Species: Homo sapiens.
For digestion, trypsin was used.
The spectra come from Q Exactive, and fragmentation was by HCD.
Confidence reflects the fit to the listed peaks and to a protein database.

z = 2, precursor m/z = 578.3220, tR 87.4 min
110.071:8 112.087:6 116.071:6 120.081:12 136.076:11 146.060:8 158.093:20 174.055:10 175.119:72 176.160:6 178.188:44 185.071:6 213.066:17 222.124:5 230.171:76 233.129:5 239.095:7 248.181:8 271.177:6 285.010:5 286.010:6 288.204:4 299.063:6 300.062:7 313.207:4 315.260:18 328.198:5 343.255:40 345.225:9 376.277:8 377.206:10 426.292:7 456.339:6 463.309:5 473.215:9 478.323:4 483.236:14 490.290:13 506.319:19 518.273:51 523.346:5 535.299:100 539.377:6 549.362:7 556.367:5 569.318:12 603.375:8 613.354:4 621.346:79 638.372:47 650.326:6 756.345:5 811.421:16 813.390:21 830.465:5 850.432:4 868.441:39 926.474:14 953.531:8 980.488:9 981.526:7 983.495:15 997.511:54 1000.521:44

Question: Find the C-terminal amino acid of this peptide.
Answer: The residue is arginine (R).

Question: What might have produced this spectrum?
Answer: (tmt)-LYDW(kyn)GLR - 90%

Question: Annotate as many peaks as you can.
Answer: y4 = 535.299, b3 = 621.346, intact tag = 230.171, y1 = 175.119, y4-NH3 = 518.273, b1 = 343.255, b5 = 868.441, y6 = 813.390, y1-NH3 = 158.093, b2 = 506.319, a1 = 315.260, b4 = 811.421, precursor-H2O^2 = 569.318, imm Y = 136.076, y3 = 345.225, a6 = 953.531, b6 = 981.526, y5 = 650.326, imm R-NH3 = 112.087, y2-NH3 = 271.177, y3-NH3 = 328.198, b5-H2O = 850.432, y2 = 288.204, a2 = 478.323

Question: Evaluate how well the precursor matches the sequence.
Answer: Computed m/z 578.3216, giving +0.6 ppm error.

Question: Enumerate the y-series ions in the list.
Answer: y1, y2, y3, y4, y5 and y6.

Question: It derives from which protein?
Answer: MICOS complex subunit MIC26 (APOO, Q9BUR5), residues 166 to 172.

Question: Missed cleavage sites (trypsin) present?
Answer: None were missed.